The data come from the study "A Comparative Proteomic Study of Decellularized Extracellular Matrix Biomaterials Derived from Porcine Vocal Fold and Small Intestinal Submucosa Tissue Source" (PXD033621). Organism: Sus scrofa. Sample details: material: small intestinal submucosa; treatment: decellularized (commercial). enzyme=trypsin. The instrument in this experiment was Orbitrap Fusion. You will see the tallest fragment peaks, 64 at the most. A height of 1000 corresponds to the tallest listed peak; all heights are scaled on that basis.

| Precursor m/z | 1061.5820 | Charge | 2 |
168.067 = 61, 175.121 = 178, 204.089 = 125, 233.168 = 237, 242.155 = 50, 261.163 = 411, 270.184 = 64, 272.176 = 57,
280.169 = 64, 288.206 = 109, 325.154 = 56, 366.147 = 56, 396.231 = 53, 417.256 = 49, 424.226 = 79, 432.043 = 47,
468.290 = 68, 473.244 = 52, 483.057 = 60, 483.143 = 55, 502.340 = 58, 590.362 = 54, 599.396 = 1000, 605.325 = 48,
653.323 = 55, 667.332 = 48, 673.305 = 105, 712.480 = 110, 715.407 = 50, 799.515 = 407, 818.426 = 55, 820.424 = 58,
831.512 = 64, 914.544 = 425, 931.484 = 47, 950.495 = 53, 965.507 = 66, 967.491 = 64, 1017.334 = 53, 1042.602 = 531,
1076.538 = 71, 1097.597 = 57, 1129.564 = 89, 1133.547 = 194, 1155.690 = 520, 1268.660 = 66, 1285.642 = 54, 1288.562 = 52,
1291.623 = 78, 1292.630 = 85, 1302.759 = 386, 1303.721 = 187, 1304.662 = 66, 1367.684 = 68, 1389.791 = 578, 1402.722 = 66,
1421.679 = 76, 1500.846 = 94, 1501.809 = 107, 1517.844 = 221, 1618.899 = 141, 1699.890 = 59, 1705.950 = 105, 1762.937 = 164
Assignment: LFVGSTQSFLQDSLPTLLR (confidence 0.99)
Formula: C97H156N24O29 | Calculated monoisotopic mass: 2121.1470 Da | Precursor mass error: +1.2 ppm | Cleavages seen: 16 of 18 | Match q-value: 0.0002 | Order not fixed by the main ion series: L1-F2, T16-L17
Peak annotations: 175.121: y_1, 233.168: a_2, 242.155: int. LQ, 261.163: b_2, 288.206: y_2, 417.256: b_4, 502.340: y_4, 599.396: y_5, 712.480: y_6, 799.515: y_7, 820.424: b_8, 914.544: y_8, 967.491: b_9, 1042.602: y_9, 1155.690: y_10, 1302.759: y_11, 1389.791: y_12, 1517.844: y_13, 1618.899: y_14, 1705.950: y_15, 1762.937: y_16